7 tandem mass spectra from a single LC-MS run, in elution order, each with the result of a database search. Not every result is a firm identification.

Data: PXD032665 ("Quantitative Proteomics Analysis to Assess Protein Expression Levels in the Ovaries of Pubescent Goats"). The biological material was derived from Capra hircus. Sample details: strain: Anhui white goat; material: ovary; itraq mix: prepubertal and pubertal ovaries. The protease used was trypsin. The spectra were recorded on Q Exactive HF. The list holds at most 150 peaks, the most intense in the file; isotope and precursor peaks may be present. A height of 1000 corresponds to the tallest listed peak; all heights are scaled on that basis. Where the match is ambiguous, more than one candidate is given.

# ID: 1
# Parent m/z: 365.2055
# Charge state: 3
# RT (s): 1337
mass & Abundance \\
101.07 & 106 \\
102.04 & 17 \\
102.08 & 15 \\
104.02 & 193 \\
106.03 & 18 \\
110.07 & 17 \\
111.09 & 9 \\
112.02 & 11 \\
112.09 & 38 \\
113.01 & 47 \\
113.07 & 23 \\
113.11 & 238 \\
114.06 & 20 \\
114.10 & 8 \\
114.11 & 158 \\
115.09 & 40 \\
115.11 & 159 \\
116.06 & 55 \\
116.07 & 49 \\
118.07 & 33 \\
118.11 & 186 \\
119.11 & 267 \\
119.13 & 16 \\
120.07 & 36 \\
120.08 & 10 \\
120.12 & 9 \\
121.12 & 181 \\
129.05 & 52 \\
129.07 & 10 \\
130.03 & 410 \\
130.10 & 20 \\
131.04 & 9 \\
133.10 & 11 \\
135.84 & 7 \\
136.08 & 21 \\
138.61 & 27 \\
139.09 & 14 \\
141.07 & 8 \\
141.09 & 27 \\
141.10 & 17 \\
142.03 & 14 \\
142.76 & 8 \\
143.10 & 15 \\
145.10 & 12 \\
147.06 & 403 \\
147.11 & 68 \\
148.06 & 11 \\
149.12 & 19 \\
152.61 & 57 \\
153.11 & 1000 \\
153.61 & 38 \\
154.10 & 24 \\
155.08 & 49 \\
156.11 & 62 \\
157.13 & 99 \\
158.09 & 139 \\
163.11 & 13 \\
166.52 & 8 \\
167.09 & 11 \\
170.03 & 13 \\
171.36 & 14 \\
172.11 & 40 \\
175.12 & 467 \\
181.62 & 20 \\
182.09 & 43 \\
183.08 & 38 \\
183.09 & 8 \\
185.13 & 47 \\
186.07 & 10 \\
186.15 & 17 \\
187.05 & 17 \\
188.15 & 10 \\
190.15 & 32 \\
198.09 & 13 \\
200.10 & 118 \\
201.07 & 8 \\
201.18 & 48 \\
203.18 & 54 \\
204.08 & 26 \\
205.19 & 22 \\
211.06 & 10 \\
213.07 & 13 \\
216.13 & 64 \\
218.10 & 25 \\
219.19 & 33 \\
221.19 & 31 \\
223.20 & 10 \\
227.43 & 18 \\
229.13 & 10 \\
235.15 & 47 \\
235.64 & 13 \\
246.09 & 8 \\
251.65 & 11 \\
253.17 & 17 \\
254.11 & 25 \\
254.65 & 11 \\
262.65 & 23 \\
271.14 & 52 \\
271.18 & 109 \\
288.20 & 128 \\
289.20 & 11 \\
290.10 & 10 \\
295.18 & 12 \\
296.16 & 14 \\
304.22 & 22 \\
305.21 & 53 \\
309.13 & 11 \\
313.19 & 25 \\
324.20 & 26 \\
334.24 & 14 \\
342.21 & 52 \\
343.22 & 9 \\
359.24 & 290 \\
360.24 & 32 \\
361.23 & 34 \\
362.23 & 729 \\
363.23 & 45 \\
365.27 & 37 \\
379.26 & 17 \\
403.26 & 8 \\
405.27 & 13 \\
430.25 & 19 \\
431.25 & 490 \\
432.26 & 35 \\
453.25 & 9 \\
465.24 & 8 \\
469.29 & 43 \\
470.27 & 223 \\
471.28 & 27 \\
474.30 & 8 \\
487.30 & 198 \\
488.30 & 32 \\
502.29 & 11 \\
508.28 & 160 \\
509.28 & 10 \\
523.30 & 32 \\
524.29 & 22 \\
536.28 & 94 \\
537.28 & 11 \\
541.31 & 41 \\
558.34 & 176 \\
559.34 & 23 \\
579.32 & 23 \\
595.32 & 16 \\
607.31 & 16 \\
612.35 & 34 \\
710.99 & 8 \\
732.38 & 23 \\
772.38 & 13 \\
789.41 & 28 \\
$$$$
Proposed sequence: (+304.21)-GC(+71.04)AQALR
Confidence: high, 90%
Bonds covered: 6 of 6
Peak annotations:
362.23 → b1
175.12 → y1
359.24 → y3
119.11 → reporter
113.11 → reporter
470.27 → y4-NH3
487.30 → y4
118.11 → reporter
121.12 → reporter
558.34 → y5
508.28 → a2
115.11 → reporter
114.11 → reporter
158.09 → y1-NH3
288.20 → y2
271.18 → y2-NH3
101.07 → Imm-Q
536.28 → b2
305.21 → intact tag
271.14 → AQA internal
342.21 → y3-NH3
363.23 → b1 13C
469.29 → y4-H2O
541.31 → y5-NH3
112.09 → Imm-R-NH3
488.30 → y4 13C
360.24 → y3 13C
471.28 → y4-NH3 13C
313.19 → QAL internal
579.32 → a3
732.38 → y6
559.34 → y5 13C
607.31 → b3
334.24 → a1
235.64 → y4-NH3 2+
537.28 → b2 13C
289.20 → y2 13C
509.28 → a2 13C
120.12 → reporter
114.10 → reporter

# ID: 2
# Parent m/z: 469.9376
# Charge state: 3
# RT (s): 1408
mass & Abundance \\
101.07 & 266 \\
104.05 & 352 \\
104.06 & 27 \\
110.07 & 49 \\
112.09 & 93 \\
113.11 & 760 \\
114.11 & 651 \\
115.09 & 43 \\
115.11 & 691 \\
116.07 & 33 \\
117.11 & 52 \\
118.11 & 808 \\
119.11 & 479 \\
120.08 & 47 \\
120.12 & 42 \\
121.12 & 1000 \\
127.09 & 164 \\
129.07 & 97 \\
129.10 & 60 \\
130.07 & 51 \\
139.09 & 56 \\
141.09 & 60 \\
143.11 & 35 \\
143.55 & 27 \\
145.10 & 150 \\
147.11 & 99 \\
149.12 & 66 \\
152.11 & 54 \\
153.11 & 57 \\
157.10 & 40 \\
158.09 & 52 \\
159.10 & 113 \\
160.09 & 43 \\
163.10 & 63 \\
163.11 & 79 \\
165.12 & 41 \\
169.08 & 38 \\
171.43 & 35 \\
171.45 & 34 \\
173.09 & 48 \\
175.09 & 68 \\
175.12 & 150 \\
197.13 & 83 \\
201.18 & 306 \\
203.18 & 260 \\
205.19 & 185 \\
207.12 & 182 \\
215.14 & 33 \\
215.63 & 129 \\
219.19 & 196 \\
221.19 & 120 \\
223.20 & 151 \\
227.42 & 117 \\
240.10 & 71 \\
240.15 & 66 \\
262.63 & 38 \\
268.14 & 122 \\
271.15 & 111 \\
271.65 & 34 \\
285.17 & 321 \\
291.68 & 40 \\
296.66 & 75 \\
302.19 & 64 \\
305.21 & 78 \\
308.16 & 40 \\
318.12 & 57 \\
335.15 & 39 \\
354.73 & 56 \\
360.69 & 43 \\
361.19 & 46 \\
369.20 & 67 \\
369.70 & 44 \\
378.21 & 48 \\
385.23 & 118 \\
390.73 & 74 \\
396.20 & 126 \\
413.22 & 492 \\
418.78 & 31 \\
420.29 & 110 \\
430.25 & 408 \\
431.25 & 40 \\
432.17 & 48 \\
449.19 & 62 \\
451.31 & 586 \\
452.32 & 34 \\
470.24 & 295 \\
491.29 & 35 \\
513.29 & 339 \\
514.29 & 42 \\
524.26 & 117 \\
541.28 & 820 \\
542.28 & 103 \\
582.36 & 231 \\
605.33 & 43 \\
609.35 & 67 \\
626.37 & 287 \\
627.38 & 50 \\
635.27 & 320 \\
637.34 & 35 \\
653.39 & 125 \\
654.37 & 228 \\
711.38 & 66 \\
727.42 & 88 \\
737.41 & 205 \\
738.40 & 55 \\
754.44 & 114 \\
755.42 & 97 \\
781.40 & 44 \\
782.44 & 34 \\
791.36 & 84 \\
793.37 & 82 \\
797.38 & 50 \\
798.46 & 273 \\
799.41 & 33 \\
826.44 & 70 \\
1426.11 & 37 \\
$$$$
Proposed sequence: RQQQLTAMK(+304.21)
Confidence: very high, 99%
Bonds covered: 7 of 8
Peak annotations:
121.12 → reporter
541.28 → b4
118.11 → reporter
113.11 → reporter
115.11 → reporter
114.11 → reporter
451.31 → y1
413.22 → b3
119.11 → reporter
104.05 → Imm-M
513.29 → a4
285.17 → b2
626.37 → a5
798.46 → a7
101.07 → Imm-Q
582.36 → y2
654.37 → b5
737.41 → b6-H2O
207.12 → b3 2+
396.20 → b3-NH3
653.39 → y3
268.14 → b2-NH3
385.23 → a3
524.26 → b4-NH3
754.44 → y4
271.15 → b4 2+
542.28 → b4 13C
755.42 → b6
112.09 → Imm-R-NH3
727.42 → a6
305.21 → intact tag
826.44 → b7
369.20 → b6-H2O 2+
117.11 → reporter
627.38 → a5 13C
378.21 → b6 2+
369.70 → b6-NH3 2+
120.12 → reporter
291.68 → y2 2+
262.63 → b4-NH3 2+
637.34 → b5-NH3
271.65 → b4 2+ 13C
452.32 → y1 13C

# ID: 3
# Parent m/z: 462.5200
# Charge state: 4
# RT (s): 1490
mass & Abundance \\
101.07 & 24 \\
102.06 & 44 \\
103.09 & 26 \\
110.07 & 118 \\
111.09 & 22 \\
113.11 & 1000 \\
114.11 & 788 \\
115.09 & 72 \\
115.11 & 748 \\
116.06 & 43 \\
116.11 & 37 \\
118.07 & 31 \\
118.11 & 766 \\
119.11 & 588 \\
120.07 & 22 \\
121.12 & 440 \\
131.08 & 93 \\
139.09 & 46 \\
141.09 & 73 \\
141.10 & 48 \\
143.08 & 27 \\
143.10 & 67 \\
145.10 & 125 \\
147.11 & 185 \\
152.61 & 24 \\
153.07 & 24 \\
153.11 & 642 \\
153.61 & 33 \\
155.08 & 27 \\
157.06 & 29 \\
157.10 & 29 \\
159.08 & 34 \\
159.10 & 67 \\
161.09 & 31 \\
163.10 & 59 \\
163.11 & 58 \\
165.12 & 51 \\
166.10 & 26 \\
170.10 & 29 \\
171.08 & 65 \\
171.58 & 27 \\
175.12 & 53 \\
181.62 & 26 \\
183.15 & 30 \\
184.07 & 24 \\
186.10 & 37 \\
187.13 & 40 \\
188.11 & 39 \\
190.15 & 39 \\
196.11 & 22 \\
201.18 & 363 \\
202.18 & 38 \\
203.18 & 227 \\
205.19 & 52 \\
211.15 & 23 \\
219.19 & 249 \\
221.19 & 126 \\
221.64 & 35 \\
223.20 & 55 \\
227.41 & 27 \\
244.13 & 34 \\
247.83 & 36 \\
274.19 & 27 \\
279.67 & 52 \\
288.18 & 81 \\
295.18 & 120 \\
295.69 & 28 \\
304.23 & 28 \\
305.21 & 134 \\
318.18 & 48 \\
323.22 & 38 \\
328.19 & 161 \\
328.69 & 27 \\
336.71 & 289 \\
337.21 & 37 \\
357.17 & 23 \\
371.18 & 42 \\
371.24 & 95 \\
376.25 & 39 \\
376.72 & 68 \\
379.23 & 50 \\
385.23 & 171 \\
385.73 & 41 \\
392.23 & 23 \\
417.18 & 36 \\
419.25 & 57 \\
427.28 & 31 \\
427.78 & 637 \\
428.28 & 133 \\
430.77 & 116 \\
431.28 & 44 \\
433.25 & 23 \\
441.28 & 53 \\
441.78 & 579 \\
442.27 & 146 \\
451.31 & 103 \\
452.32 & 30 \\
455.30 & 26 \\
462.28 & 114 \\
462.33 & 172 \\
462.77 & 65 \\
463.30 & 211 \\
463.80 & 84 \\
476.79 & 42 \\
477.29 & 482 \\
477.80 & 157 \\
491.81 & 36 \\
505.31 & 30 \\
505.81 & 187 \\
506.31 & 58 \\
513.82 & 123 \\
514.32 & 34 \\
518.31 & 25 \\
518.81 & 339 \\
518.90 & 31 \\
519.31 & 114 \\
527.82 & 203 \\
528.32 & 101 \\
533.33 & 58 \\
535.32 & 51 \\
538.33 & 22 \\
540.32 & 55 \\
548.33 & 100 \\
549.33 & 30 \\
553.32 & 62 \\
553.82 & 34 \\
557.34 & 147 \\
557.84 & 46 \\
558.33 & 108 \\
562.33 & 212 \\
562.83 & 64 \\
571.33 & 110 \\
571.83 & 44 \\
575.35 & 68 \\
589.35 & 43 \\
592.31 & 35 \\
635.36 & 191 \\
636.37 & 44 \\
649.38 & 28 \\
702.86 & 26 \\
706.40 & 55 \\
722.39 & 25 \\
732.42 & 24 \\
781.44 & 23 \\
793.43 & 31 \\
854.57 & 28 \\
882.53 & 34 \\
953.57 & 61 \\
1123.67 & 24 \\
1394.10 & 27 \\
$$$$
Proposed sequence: (+304.21)-NRPPLATSAN(-17.03)SK(+304.21)
Confidence: moderate, 70%
Also possible: other [very low, 30%]
Peak annotations:
113.11 → reporter
114.11 → reporter
118.11 → reporter
115.11 → reporter
119.11 → reporter
441.78 → b5 2+
477.29 → b6 2+
121.12 → reporter
518.81 → b7-H2O 2+
336.71 → b3 2+
562.33 → b8-H2O 2+
527.82 → b7 2+
635.36 → y3
385.23 → b4 2+
328.19 → b3-NH3 2+
477.80 → b6 2+ 13C
557.34 → b2-H2O
442.27 → b5 2+ 13C
305.21 → intact tag
519.31 → b7-H2O 2+ 13C
571.33 → b8 2+
558.33 → b2-NH3
451.31 → y1
528.32 → b7 2+ 13C
288.18 → b2 2+
376.72 → b4-NH3 2+
575.35 → b2
562.83 → b8-H2O 2+ 13C
953.57 → b6
419.25 → b1
706.40 → y4
279.67 → b2-NH3 2+
379.23 → PPLA internal
318.18 → y3 2+
571.83 → b8 2+ 13C
636.37 → y3 13C
385.73 → b4 2+ 13C
116.11 → reporter
337.21 → b3 2+ 13C
882.53 → b5
793.43 → y5
452.32 → y1 13C
328.69 → b3-NH3 2+ 13C
1123.67 → b8-H2O

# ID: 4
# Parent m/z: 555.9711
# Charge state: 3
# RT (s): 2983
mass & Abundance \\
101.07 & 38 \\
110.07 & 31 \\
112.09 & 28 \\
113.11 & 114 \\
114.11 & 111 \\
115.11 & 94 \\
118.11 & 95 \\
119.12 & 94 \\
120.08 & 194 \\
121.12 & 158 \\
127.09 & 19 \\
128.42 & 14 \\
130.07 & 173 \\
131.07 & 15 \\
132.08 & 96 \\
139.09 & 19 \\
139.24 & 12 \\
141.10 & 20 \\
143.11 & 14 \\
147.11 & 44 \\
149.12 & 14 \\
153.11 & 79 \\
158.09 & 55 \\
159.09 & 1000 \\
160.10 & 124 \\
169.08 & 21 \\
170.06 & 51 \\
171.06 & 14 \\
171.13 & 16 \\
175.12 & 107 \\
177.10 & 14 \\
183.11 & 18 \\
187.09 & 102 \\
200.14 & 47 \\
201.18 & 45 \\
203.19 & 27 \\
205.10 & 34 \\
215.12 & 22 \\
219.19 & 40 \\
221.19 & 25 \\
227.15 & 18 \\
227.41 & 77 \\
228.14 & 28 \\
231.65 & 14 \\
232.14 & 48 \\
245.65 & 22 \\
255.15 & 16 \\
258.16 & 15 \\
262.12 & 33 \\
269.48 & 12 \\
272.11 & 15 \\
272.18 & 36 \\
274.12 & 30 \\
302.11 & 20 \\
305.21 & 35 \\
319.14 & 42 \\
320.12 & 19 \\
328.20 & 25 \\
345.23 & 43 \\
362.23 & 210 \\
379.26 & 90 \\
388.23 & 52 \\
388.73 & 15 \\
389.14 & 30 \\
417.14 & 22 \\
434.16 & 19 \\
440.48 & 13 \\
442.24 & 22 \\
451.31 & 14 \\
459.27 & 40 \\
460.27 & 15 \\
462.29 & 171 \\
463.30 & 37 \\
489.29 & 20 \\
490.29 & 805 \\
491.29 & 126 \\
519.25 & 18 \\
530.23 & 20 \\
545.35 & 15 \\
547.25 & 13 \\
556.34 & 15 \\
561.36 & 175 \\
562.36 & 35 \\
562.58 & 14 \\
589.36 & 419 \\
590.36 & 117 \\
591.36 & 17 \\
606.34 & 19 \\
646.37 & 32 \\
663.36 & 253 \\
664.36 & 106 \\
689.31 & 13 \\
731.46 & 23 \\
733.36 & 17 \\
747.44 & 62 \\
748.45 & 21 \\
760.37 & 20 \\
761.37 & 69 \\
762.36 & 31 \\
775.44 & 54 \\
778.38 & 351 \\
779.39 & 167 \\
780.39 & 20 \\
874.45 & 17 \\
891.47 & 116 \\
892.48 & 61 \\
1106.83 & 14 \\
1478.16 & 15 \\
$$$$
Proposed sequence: (+304.21)-GQVWIN(+0.98)GFNLGR
Confidence: high, 90%
Bonds covered: 11 of 11
Peak annotations:
159.09 → Imm-W
490.29 → b2
589.36 → b3
778.38 → y7
663.36 → y6
362.23 → b1
561.36 → a3
462.29 → a2
779.39 → y7 13C
121.12 → reporter
491.29 → b2 13C
160.10 → Imm-W 13C
590.36 → b3 13C
891.47 → y8
113.11 → reporter
114.11 → reporter
175.12 → y1
664.36 → y6 13C
118.11 → reporter
115.11 → reporter
119.12 → reporter
761.37 → y7-NH3
747.44 → a4
892.48 → y8 13C
158.09 → y1-NH3
775.44 → b4
232.14 → y2
200.14 → QV-CO internal
345.23 → y3
319.14 → GFN internal
459.27 → y4
101.07 → Imm-Q
463.30 → a2 13C
305.21 → intact tag
562.36 → a3 13C
205.10 → GF internal
262.12 → FN internal
228.14 → QV internal
112.09 → Imm-R-NH3
328.20 → y3-NH3
442.24 → y4-NH3
215.12 → y2-NH3
748.45 → a4 13C
780.39 → y7 13C2
606.34 → y5
434.16 → N(+0.98)GFN internal
320.12 → N(+0.98)GF internal
874.45 → y8-NH3
591.36 → b3 13C2
460.27 → y4 13C
177.10 → GF-CO internal

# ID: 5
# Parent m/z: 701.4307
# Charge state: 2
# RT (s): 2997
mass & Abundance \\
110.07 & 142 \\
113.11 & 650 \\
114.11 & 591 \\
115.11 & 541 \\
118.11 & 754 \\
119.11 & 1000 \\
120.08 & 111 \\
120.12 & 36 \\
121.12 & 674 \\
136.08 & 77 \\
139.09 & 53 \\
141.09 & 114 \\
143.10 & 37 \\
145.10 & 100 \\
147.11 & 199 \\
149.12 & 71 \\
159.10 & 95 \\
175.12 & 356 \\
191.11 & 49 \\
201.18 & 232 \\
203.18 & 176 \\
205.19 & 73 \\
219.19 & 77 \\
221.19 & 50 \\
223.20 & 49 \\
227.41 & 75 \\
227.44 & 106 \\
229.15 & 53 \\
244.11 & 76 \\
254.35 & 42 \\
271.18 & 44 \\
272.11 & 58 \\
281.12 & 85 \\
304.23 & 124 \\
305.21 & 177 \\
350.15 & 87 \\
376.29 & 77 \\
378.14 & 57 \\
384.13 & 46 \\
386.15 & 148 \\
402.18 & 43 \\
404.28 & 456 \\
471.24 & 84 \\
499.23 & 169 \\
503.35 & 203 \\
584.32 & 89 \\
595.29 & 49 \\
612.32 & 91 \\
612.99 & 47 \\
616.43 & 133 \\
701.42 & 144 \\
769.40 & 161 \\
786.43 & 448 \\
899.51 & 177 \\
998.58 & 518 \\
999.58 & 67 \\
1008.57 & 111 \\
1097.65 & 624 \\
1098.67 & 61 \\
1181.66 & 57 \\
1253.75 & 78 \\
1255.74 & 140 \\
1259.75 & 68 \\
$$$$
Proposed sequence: (+304.21)-VVLPC(+71.04)NLLR
Confidence: low, 45%
Also possible: other [low, 55%]
Peak annotations:
119.11 → reporter
118.11 → reporter
121.12 → reporter
113.11 → reporter
1097.65 → b7-NH3
114.11 → reporter
115.11 → reporter
998.58 → y8
404.28 → b1
786.43 → y6
175.12 → y1
503.35 → b2
899.51 → y7
499.23 → LPC(+71.04)N internal
769.40 → y6-NH3
386.15 → PC(+71.04)N internal
701.42 → parent 2+
616.43 → b3
612.32 → PC(+71.04)NLL internal
376.29 → a1
244.11 → PC(+71.04)-CO internal
999.58 → y8 13C
272.11 → PC(+71.04) internal
271.18 → y2-NH3
402.18 → C(+71.04)NL internal
120.12 → reporter

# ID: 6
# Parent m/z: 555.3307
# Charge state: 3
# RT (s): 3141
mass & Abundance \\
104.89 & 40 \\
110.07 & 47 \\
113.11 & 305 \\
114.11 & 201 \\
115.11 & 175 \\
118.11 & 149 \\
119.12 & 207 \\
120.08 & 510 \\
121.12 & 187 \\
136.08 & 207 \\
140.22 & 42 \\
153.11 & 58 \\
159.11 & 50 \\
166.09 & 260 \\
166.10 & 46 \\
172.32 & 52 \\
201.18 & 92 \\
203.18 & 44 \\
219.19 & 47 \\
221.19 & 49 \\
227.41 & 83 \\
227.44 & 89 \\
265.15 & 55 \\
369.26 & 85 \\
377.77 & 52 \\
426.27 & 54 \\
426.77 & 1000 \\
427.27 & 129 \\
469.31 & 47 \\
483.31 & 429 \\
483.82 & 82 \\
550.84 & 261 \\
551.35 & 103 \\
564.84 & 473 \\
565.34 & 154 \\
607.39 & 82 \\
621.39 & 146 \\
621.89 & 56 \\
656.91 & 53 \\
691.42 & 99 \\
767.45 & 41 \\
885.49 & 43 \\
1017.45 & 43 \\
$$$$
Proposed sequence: (+304.21)-K(+304.21)DLYLASVF
Confidence: very high, 99%
Bonds covered: 8 of 8 | Specificity: one end was not made by the enzyme
Peak annotations:
426.77 → b2 2+
564.84 → b4 2+
483.31 → b3 2+
113.11 → reporter
166.09 → y1
119.12 → reporter
136.08 → Imm-Y
114.11 → reporter
121.12 → reporter
115.11 → reporter
565.34 → b4 2+ 13C
118.11 → reporter
621.39 → b5 2+
427.27 → b2 2+ 13C
691.42 → b7-H2O 2+
369.26 → b1 2+
621.89 → b5 2+ 13C
265.15 → y2
656.91 → b6 2+

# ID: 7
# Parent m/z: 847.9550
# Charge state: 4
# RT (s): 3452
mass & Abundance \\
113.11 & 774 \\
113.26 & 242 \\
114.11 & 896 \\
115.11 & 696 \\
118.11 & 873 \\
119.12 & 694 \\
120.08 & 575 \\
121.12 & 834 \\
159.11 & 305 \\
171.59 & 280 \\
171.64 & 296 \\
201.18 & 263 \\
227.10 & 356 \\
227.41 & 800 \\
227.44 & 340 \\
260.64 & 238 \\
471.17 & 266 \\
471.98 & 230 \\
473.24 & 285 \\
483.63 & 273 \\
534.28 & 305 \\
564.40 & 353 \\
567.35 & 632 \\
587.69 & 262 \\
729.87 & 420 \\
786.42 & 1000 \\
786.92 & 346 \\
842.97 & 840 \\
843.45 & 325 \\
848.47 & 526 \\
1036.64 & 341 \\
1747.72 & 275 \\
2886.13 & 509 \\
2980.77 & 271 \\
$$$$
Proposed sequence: (+304.21)-GGDGPMC(+57.02)RPIILLPEEDTPPFLDLK(+304.21)
Confidence: high, 90%
Bonds covered: 7 of 24
Peak annotations:
786.42 → b12 2+
114.11 → reporter
118.11 → reporter
842.97 → b13 2+
121.12 → reporter
113.11 → reporter
115.11 → reporter
119.12 → reporter
567.35 → y7 2+
729.87 → b11 2+
227.10 → PE internal
564.40 → y2
786.92 → b12 2+ 13C
1036.64 → y6
843.45 → parent-H2O 4+
534.28 → b3
473.24 → PFLD internal
471.17 → PEED internal